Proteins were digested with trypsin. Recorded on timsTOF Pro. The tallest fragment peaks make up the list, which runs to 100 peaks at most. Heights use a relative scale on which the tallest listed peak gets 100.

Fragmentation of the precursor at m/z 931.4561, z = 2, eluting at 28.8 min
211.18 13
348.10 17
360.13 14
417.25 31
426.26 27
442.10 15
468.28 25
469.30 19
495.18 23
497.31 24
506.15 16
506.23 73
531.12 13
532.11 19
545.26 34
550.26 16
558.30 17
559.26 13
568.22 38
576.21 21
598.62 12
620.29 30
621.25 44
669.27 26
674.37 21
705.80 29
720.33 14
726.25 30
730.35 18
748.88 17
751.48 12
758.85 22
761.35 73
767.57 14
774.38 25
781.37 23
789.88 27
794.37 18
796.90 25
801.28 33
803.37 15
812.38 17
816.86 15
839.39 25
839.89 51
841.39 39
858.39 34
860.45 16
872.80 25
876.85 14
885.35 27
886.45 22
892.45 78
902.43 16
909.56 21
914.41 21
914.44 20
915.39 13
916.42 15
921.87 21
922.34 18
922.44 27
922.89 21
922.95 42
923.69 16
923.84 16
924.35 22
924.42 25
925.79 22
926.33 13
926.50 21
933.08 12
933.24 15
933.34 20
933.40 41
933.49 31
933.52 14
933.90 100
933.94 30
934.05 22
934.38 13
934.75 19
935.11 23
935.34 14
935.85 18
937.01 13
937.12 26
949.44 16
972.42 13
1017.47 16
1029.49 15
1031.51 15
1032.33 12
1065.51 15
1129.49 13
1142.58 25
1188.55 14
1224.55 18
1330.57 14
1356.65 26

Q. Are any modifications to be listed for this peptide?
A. Yes; carbamidomethylation on C14.

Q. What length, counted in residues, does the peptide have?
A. The peptide has 17 residues.

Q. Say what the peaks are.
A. 360.13 internal C[Carbamidomethyl]AQ, 497.31 b6, 506.23 y4, 550.26 y9²⁺, 621.25 y5, 720.33 y6, 758.85 b14²⁺, 761.35 y13²⁺, 794.37 b15²⁺, 839.39 y15²⁺, 858.39 b16²⁺, 892.45 b9, 922.44 parent-H2O²⁺, 922.95 parent-NH3²⁺, 1029.49 b10, 1142.58 b11, 1356.65 b13

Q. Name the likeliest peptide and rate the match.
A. LAGVGVEHEHLVDC[Carbamidomethyl]AQK
How sure: confident, 99%

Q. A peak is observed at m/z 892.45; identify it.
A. m/z: 892.45 | Ion: b9 | Description: the first 9 residues (LAGVGVEHE), charge 1+

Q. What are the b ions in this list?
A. b6, b9, b10, b11, b13, b14, b15 and b16.